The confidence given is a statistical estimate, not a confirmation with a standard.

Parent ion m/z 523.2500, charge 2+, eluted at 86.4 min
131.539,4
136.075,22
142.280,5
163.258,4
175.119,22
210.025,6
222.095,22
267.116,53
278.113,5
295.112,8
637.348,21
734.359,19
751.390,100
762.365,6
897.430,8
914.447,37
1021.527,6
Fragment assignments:
136.075,imm. Y
175.119,y1
267.116,a2
278.113,internal YN
295.112,b2
637.348,y4
734.359,y5-NH3
751.390,y5
897.430,y6-NH3
914.447,y6
Peptide call: MYNLFW[Oxidation]R (70%)
Neutral mass: 1044.485 Da

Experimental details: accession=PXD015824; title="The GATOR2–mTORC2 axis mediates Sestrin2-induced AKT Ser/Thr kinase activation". The sample under study is from Homo sapiens. Experimental condition: strain: HepG2; material: cell lysate; extract: anti-Flag pull-down; time: 24 h after adenovirus. Proteins were cut into peptides with trypsin. Instrument = Orbitrap Fusion; fragmentation = HCD.